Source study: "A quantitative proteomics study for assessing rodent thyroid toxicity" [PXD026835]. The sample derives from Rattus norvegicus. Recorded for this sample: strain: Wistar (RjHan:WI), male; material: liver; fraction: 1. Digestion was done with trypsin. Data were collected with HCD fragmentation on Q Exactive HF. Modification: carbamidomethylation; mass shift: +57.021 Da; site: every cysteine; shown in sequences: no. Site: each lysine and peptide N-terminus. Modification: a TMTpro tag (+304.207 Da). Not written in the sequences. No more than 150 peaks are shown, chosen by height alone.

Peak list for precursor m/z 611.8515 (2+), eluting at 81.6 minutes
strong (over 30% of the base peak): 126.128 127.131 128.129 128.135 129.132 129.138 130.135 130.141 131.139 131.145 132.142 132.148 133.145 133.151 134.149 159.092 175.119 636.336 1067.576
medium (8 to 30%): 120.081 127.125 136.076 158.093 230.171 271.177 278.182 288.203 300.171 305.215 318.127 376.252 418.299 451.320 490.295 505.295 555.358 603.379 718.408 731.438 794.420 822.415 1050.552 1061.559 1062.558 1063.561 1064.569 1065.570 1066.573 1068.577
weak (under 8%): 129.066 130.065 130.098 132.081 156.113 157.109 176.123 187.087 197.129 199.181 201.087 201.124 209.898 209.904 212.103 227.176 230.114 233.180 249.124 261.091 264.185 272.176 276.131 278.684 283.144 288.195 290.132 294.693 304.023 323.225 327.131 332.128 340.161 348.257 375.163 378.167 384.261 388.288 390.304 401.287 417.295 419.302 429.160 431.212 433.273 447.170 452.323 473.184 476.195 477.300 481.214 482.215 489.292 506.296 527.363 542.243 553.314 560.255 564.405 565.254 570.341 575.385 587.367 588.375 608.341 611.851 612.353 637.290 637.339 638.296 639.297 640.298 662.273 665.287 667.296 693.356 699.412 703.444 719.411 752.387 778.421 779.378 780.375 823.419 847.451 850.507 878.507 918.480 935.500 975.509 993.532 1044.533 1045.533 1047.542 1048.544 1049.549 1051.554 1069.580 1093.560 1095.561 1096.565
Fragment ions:
y1: 175.119
y2: 288.203
y3: 401.287
y4: 587.367
y5: 718.408
y6: 847.451
b1: 376.252
b2: 505.295
b3: 636.336
b4: 822.415
b5: 935.500
y1-H2O: 157.109
y1-NH3: 158.093
y2-NH3: 271.177
y3-NH3: 384.261
y4-NH3: 570.341
a1: 348.257
a2: 477.300
a3: 608.341
a4: 794.420
p++: 611.851
int EMW-H2O: 429.160
int MWL: 431.212
int EMW: 447.170
int EMWL: 560.255
immonium W: 159.092
cleaved tag: 305.215
tag reporter: 126.128
tag reporter: 127.125
tag reporter: 127.131
tag reporter: 128.129
tag reporter: 128.135
tag reporter: 129.132
tag reporter: 129.138
tag reporter: 130.135
tag reporter: 130.141
tag reporter: 131.139
tag reporter: 131.145
tag reporter: 132.142
tag reporter: 132.148
tag reporter: 133.145
tag reporter: 133.151
tag reporter: 134.149
y1 isotope: 176.123
b2 isotope: 506.296
y4 isotope: 588.375
p++ isotope: 612.353
b3 isotope: 637.339
y5 isotope: 719.411
b4 isotope: 823.419
Candidates, best first:
1. AEMWLIR, probability 99%
Precursor mass error: +1.6 ppm
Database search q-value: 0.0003
Residues the ladder does not order: none